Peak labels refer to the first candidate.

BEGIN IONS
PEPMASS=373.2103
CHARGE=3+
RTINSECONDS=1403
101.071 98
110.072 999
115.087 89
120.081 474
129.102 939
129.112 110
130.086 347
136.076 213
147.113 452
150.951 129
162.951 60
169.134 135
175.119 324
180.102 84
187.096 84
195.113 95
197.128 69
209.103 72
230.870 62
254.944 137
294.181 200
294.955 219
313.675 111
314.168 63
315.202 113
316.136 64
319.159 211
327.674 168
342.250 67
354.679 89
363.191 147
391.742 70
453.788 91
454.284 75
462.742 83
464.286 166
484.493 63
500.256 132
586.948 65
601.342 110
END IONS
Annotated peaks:
ion	m/z
y1	147.113
y2	294.181
y3²⁺	197.128
y4	464.286
y5	601.342
b3²⁺	195.113
b5²⁺	327.674
b6²⁺	363.191
y1-H2O	129.102
y1-NH3	130.086
b4-NH3	500.256
b5-NH3²⁺	319.159
b6-NH3²⁺	354.679
internal-HA	209.103
imm(Q)	101.071
imm(H)	110.072
imm(F)	120.081
Best candidate: KM(+15.99)IQHAVFK
Estimated confidence: 99%
PTMs: oxidation on M2
Calculated monoisotopic mass: 1116.6114 Da
Error: -2.1 ppm
Backbone bonds with an ion: 6 of 8
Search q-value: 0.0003
Observed mass: 1116.609 Da
Residues whose order the peaks leave open: K1-I3

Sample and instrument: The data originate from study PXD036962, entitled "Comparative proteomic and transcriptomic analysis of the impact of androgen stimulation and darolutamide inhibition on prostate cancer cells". The sample analysed here came from Homo sapiens. Experimental condition: strain: VCaP; material: prostate cancer cell line. The proteins underwent trypsin digestion. Fragmentation was carried out by HCD, with Q Exactive Plus as the instrument.